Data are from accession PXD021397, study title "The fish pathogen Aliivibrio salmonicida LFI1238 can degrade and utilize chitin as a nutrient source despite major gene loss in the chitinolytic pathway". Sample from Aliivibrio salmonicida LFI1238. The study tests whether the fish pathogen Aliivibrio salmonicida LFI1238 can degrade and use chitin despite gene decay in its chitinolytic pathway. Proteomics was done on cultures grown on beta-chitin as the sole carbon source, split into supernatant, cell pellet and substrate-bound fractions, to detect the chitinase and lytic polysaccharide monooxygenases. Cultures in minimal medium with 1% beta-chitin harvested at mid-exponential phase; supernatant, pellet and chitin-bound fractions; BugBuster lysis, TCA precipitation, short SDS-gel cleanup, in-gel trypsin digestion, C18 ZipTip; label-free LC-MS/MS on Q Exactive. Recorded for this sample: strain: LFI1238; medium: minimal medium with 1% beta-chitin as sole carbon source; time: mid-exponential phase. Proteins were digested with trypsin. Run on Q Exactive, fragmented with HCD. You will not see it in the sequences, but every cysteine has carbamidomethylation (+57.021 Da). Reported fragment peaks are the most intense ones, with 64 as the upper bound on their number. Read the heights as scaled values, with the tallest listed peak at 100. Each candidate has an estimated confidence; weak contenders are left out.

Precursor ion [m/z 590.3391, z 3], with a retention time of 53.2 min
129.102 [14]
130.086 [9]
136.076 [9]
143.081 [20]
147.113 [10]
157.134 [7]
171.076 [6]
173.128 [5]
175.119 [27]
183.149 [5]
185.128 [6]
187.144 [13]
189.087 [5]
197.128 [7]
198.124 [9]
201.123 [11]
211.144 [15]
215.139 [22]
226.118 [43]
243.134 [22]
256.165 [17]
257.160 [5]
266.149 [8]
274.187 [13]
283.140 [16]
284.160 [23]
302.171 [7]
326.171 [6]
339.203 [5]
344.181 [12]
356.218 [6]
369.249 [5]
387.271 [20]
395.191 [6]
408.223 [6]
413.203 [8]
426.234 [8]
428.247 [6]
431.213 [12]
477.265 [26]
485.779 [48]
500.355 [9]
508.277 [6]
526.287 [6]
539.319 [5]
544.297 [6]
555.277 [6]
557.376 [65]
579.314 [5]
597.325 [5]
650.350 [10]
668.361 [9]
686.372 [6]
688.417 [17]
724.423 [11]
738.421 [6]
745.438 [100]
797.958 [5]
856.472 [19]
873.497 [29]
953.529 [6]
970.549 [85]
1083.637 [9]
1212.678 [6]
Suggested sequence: AALSTLELPQGMGLIVR
Estimated probability: 99%
Not ruled out: none found
Mods: none | Molecular formula: C78H137N21O23S | Theoretical neutral mass: 1767.9917 Da | Error: +2.1 ppm | Explained intensity: 85% | Bond coverage: 13 of 16 | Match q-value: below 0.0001 | Organism: Aliivibrio salmonicida | Residues the ladder does not order: S4-L6
Interpreted peaks: 143.081 b2; 157.134 internal AL-CO; 171.076 internal ST-H2O; 173.128 internal LS-CO; 175.119 y1; 183.149 internal LP-CO; 185.128 internal AL; 187.144 internal TL-CO; 189.087 internal ST; 197.128 internal TL-H2O; 198.124 internal PQ-CO; 201.123 internal LS; 211.144 internal LP; 215.139 internal TL; 226.118 internal PQ; 243.134 internal LE; 256.165 b3; 257.160 y2-NH3; 274.187 y2; 283.140 internal PQG; 284.160 internal LST-H2O; 302.171 internal LST; 326.171 internal TLE-H2O; 339.203 internal LPQ; 344.181 internal TLE; 356.218 internal LEL; 387.271 y3; 426.234 b5-H2O; 431.213 internal STLE; 477.265 y9-NH3 2+; 485.779 y9 2+; 500.355 y4; 539.319 b6-H2O; 557.376 y5; 668.361 b7-H2O; 686.372 b7; 688.417 y6; 745.438 y7; 856.472 y8-NH3; 873.497 y8; 953.529 y9-NH3; 970.549 y9; 1083.637 y10; 1212.678 y11